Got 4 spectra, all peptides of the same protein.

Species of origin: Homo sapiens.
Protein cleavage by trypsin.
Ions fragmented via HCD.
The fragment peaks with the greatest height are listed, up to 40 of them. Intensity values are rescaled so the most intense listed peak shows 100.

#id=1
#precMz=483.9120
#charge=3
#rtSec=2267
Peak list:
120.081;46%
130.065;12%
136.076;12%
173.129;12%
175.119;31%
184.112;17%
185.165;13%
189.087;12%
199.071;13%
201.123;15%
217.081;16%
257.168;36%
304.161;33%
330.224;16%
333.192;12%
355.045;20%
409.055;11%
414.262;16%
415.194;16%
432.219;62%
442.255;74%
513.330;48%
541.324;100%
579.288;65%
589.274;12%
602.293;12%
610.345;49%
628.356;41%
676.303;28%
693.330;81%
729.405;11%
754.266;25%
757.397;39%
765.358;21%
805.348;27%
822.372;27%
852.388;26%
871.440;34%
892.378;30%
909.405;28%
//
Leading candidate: RVWVSENFQER (99%)
Peaks accounted for:
  120.081 b2-NH3^2
  175.119 y1
  189.087 SE-CO internal
  199.071 SE-H2O internal
  217.081 SE internal
  304.161 y2
  414.262 a3
  415.194 y3-NH3
  432.219 y3
  442.255 b3
  513.330 a4
  541.324 b4
  579.288 y4
  610.345 b5-H2O
  628.356 b5
  676.303 y5-NH3
  693.330 y5
  729.405 a6
  757.397 b6
  805.348 y6-NH3
  822.372 y6
  871.440 b7
  892.378 y7-NH3
  909.405 y7

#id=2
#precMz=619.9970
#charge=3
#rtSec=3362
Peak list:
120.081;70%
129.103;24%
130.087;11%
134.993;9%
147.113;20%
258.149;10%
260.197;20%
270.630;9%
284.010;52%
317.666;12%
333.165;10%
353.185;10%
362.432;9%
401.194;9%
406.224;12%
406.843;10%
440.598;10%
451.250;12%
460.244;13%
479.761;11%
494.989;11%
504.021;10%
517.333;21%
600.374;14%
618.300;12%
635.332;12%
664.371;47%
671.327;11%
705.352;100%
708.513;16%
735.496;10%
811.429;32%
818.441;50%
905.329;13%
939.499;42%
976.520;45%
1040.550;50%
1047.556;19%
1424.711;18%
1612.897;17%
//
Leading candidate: KTFEQALTGAFM(ox)SAVIK (99%)
Peaks accounted for:
  120.081 imm F
  129.103 y1-H2O
  130.087 y1-NH3
  147.113 y1
  260.197 y2
  317.666 b5^2
  353.185 b6^2
  406.224 y7^2
  451.250 b8-H2O^2
  460.244 b8^2
  479.761 b9-H2O^2
  517.333 y5
  600.374 y6-CH4SO
  664.371 y6
  671.327 b12^2
  705.352 b6
  811.429 y7
  818.441 b7
  939.499 y9
  976.520 b9
  1040.550 y10
  1047.556 b10

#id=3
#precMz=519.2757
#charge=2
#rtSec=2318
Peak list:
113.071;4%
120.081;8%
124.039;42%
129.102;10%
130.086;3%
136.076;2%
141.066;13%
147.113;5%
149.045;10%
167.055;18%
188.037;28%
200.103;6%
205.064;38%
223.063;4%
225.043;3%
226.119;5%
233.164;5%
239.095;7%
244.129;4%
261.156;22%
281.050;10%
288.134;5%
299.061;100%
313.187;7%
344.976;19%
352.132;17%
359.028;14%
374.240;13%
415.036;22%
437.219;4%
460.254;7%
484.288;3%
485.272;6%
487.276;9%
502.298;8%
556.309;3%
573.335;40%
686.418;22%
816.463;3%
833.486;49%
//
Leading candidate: GM(ox)FLAQINK (99%)
Peaks accounted for:
  120.081 imm F
  129.102 y1-H2O
  130.086 y1-NH3
  141.066 b2-CH4SO
  147.113 y1
  200.103 AQ internal
  205.064 b2
  244.129 y2-NH3
  261.156 y2
  288.134 b3-CH4SO
  313.187 LAQ internal
  352.132 b3
  374.240 y3
  460.254 FLAQ internal
  484.288 y4-H2O
  485.272 y4-NH3
  487.276 precursor-CH4SO^2
  502.298 y4
  556.309 y5-NH3
  573.335 y5
  686.418 y6
  816.463 y7-NH3
  833.486 y7

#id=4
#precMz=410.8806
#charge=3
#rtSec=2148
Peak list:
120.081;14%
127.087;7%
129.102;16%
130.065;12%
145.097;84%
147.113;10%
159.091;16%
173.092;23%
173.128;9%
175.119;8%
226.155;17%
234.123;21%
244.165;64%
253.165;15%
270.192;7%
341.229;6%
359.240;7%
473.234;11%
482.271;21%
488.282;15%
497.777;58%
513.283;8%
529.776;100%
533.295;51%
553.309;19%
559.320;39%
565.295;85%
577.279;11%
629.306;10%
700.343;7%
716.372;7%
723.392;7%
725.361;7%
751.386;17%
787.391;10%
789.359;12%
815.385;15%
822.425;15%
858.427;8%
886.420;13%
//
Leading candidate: TALRPDM(ox)WPK (99%)
Peaks accounted for:
  129.102 y1-H2O
  145.097 a2
  147.113 y1
  159.091 imm W
  173.092 b2
  226.155 y2-H2O
  244.165 y2
  270.192 LR internal
  341.229 ALR internal
  473.234 y7^2
  482.271 LRPD internal
  497.777 y8-CH4SO^2
  513.283 y4-CH4SO
  529.776 y8^2
  533.295 y9-CH4SO^2
  565.295 y9^2
  577.279 y4
  725.361 y6-CH4SO
  789.359 y6

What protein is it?
Transformation/transcription domain-associated protein (TRRAP, Q9Y4A5).